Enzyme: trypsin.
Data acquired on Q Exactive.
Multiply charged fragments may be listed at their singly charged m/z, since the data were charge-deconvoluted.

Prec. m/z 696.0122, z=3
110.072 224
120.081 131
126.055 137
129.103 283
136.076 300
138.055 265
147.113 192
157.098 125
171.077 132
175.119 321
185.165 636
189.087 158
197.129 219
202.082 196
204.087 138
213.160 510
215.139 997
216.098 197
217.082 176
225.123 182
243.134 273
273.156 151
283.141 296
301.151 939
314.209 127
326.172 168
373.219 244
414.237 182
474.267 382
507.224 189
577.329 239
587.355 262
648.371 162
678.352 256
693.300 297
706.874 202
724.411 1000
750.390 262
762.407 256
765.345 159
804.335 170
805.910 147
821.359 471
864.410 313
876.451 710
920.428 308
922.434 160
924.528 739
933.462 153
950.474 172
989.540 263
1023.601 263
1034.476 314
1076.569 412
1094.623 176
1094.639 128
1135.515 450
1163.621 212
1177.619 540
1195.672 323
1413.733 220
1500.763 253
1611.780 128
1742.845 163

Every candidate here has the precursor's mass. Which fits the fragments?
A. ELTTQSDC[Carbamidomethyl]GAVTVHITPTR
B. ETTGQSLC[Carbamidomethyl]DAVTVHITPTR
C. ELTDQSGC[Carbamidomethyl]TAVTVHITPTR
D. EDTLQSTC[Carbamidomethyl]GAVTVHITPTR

C: ELTDQSGC[Carbamidomethyl]TAVTVHITPTR. b and y ions matched in the spectrum: 11 for A, 8 for B, 15 for C and 10 for D.

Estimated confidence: high, 99%
Annotation: 175.119 y1 | 373.219 y3 | 474.267 y4 | 587.355 y5 | 724.411 y6 | 924.528 y8 | 1023.601 y9 | 1094.639 y10 | 1195.672 y11 | 678.352 y12^2+ | 706.874 y13^2+ | 750.390 y14^2+ | 1742.845 y16 | 922.434 y17^2+ | 243.134 b2 | 805.910 y15-NH3^2+ | 225.123 b2-H2O | 326.172 b3-H2O | 215.139 a2 | 110.072 imm(H)